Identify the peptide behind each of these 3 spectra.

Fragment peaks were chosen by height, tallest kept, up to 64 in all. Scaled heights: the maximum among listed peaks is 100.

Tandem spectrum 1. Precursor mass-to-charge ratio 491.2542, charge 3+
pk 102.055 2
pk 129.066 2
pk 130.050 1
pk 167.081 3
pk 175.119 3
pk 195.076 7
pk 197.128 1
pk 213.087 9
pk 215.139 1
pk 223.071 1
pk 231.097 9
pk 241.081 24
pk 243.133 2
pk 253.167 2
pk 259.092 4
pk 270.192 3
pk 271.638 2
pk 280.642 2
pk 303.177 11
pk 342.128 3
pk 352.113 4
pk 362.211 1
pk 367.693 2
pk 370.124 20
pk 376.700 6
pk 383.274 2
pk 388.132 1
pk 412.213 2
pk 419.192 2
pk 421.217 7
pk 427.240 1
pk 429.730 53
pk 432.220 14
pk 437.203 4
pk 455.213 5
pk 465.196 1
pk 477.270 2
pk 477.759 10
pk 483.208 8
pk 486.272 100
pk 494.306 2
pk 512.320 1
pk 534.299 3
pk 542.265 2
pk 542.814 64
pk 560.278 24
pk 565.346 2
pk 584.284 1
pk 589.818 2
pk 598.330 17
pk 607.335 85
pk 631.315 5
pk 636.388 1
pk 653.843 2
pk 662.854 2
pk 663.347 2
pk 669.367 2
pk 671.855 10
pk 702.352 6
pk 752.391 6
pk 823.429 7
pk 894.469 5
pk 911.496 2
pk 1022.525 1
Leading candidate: EEELLRAAQEQR - 0.99
Mods: none; Precursor error: -1.3 ppm; Bond coverage: 11 of 11; Order not shown by the fragments: none
Ion assignments:
pk 102.055 2 (a1)
pk 129.066 2 (unknown)
pk 130.050 1 (unknown)
pk 167.081 3 (unknown)
pk 175.119 3 (y1)
pk 195.076 7 (unknown)
pk 197.128 1 (unknown)
pk 213.087 9 (unknown)
pk 215.139 1 (EL-CO internal)
pk 223.071 1 (unknown)
pk 231.097 9 (a2)
pk 241.081 24 (b2-H2O)
pk 243.133 2 (EL internal)
pk 253.167 2 (unknown)
pk 259.092 4 (b2)
pk 270.192 3 (LR internal)
pk 271.638 2 (y4-H2O²⁺)
pk 280.642 2 (y4²⁺)
pk 303.177 11 (y2)
pk 342.128 3 (unknown)
pk 352.113 4 (unknown)
pk 362.211 1 (y9³⁺)
pk 367.693 2 (unknown)
pk 370.124 20 (b3-H2O)
pk 376.700 6 (b6-H2O²⁺)
pk 383.274 2 (LLR internal)
pk 388.132 1 (b3)
pk 412.213 2 (unknown)
pk 419.192 2 (unknown)
pk 421.217 7 (unknown)
pk 427.240 1 (RAAQ internal)
pk 429.730 53 (y7²⁺)
pk 432.220 14 (y3)
pk 437.203 4 (unknown)
pk 455.213 5 (unknown)
pk 465.196 1 (unknown)
pk 477.270 2 (y8-H2O²⁺)
pk 477.759 10 (y8-NH3²⁺)
pk 483.208 8 (b4-H2O)
pk 486.272 100 (y8²⁺)
pk 494.306 2 (unknown)
pk 512.320 1 (ELLR internal)
pk 534.299 3 (y9-NH3²⁺)
pk 542.265 2 (y4-H2O)
pk 542.814 64 (y9²⁺)
pk 560.278 24 (y4)
pk 565.346 2 (unknown)
pk 584.284 1 (unknown)
pk 589.818 2 (unknown)
pk 598.330 17 (y10-H2O²⁺)
pk 607.335 85 (y10²⁺)
pk 631.315 5 (y5)
pk 636.388 1 (unknown)
pk 653.843 2 (unknown)
pk 662.854 2 (y11-H2O²⁺)
pk 663.347 2 (y11-NH3²⁺)
pk 669.367 2 (unknown)
pk 671.855 10 (y11²⁺)
pk 702.352 6 (y6)
pk 752.391 6 (b6-H2O)
pk 823.429 7 (b7-H2O)
pk 894.469 5 (b8-H2O)
pk 911.496 2 (unknown)
pk 1022.525 1 (b9-H2O)

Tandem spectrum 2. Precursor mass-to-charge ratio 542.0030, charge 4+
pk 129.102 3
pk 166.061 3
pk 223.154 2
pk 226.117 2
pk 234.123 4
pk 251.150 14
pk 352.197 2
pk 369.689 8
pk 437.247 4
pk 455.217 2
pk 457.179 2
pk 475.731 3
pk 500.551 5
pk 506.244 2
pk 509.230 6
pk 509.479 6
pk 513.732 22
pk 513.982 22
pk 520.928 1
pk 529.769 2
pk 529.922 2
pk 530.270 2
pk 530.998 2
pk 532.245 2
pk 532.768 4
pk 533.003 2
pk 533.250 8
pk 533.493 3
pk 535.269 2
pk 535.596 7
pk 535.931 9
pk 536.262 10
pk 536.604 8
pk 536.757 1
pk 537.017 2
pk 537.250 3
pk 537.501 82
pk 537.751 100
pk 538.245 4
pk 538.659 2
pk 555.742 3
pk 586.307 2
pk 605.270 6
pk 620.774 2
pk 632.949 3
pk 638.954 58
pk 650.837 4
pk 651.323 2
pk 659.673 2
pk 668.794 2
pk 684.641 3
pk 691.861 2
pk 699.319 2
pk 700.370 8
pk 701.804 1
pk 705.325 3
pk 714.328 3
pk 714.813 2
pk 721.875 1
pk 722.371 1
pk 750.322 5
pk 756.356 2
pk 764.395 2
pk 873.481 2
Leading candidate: IHTGEKPYEC[Carbamidomethyl]PDC[Carbamidomethyl]GKAFR - 0.90
Mods: carbamidomethylation on C10 and carbamidomethylation on C13; Precursor error: -0.0 ppm; Bond coverage: 8 of 17; Order not shown by the fragments: G4-K6, Y8-E9, P11-D12, C13-R18
Ion assignments:
pk 129.102 3 (unknown)
pk 166.061 3 (unknown)
pk 223.154 2 (a2)
pk 226.117 2 (unknown)
pk 234.123 4 (unknown)
pk 251.150 14 (b2)
pk 352.197 2 (b3)
pk 369.689 8 (y6²⁺)
pk 437.247 4 (unknown)
pk 455.217 2 (unknown)
pk 457.179 2 (unknown)
pk 475.731 3 (y8²⁺)
pk 500.551 5 (y12³⁺)
pk 506.244 2 (unknown)
pk 509.230 6 (unknown)
pk 509.479 6 (unknown)
pk 513.732 22 (y17⁴⁺)
pk 513.982 22 (y17⁴⁺ isotope)
pk 520.928 1 (unknown)
pk 529.769 2 (unknown)
pk 529.922 2 (unknown)
pk 530.270 2 (unknown)
pk 530.998 2 (unknown)
pk 532.245 2 (unknown)
pk 532.768 4 (unknown)
pk 533.003 2 (unknown)
pk 533.250 8 (unknown)
pk 533.493 3 (unknown)
pk 535.269 2 (unknown)
pk 535.596 7 (unknown)
pk 535.931 9 (unknown)
pk 536.262 10 (unknown)
pk 536.604 8 (unknown)
pk 536.757 1 (unknown)
pk 537.017 2 (unknown)
pk 537.250 3 (unknown)
pk 537.501 82 (precursor-H2O⁴⁺)
pk 537.751 100 (precursor-NH3⁴⁺)
pk 538.245 4 (unknown)
pk 538.659 2 (unknown)
pk 555.742 3 (y9²⁺)
pk 586.307 2 (unknown)
pk 605.270 6 (y15³⁺)
pk 620.774 2 (unknown)
pk 632.949 3 (unknown)
pk 638.954 58 (y16³⁺)
pk 650.837 4 (unknown)
pk 651.323 2 (unknown)
pk 659.673 2 (unknown)
pk 668.794 2 (unknown)
pk 684.641 3 (y17³⁺)
pk 691.861 2 (unknown)
pk 699.319 2 (unknown)
pk 700.370 8 (unknown)
pk 701.804 1 (y11²⁺)
pk 705.325 3 (unknown)
pk 714.328 3 (unknown)
pk 714.813 2 (unknown)
pk 721.875 1 (unknown)
pk 722.371 1 (unknown)
pk 750.322 5 (y12²⁺)
pk 756.356 2 (unknown)
pk 764.395 2 (unknown)
pk 873.481 2 (unknown)

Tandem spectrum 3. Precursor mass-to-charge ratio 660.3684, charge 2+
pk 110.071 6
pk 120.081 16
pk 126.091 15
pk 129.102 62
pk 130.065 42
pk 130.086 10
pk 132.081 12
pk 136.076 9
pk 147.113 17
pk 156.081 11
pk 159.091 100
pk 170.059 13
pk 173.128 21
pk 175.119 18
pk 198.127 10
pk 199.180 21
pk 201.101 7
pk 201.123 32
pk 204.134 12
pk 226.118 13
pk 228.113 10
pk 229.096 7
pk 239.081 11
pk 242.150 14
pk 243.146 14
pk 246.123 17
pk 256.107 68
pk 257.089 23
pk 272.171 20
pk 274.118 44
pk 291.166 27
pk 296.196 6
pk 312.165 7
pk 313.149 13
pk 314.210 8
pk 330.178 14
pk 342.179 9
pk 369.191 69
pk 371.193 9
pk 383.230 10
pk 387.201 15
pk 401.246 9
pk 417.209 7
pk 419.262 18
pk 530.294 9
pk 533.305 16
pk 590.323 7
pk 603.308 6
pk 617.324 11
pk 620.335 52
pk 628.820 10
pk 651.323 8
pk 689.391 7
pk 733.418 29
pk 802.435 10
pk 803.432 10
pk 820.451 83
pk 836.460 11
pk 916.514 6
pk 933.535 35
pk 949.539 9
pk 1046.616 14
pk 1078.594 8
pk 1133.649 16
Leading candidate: WSLISLSNKSGK - 0.99
Mods: none; Precursor error: -1.7 ppm; Bond coverage: 11 of 11; Order not shown by the fragments: none
Ion assignments:
pk 110.071 6 (unknown)
pk 120.081 16 (unknown)
pk 126.091 15 (unknown)
pk 129.102 62 (y1-H2O)
pk 130.065 42 (unknown)
pk 130.086 10 (y1-NH3)
pk 132.081 12 (unknown)
pk 136.076 9 (unknown)
pk 147.113 17 (y1)
pk 156.081 11 (unknown)
pk 159.091 100 (W immonium)
pk 170.059 13 (unknown)
pk 173.128 21 (SL-CO internal)
pk 175.119 18 (unknown)
pk 198.127 10 (unknown)
pk 199.180 21 (unknown)
pk 201.101 7 (unknown)
pk 201.123 32 (SL internal)
pk 204.134 12 (y2)
pk 226.118 13 (unknown)
pk 228.113 10 (unknown)
pk 229.096 7 (unknown)
pk 239.081 11 (unknown)
pk 242.150 14 (unknown)
pk 243.146 14 (NK internal)
pk 246.123 17 (a2)
pk 256.107 68 (b2-H2O)
pk 257.089 23 (unknown)
pk 272.171 20 (unknown)
pk 274.118 44 (b2)
pk 291.166 27 (y3)
pk 296.196 6 (unknown)
pk 312.165 7 (SNK-H2O internal)
pk 313.149 13 (unknown)
pk 314.210 8 (unknown)
pk 330.178 14 (SNK internal)
pk 342.179 9 (unknown)
pk 369.191 69 (b3-H2O)
pk 371.193 9 (unknown)
pk 383.230 10 (unknown)
pk 387.201 15 (b3)
pk 401.246 9 (y4-H2O)
pk 417.209 7 (SNKS internal)
pk 419.262 18 (y4)
pk 530.294 9 (unknown)
pk 533.305 16 (y5)
pk 590.323 7 (unknown)
pk 603.308 6 (y6-NH3)
pk 617.324 11 (unknown)
pk 620.335 52 (y6)
pk 628.820 10 (unknown)
pk 651.323 8 (unknown)
pk 689.391 7 (unknown)
pk 733.418 29 (y7)
pk 802.435 10 (y8-H2O)
pk 803.432 10 (y8-NH3)
pk 820.451 83 (y8)
pk 836.460 11 (unknown)
pk 916.514 6 (y9-NH3)
pk 933.535 35 (y9)
pk 949.539 9 (unknown)
pk 1046.616 14 (y10)
pk 1078.594 8 (unknown)
pk 1133.649 16 (y11)

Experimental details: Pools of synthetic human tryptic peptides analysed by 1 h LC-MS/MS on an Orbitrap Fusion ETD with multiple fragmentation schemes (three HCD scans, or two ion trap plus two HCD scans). Fragmentation: HCD. Sample: chemically synthesised peptides.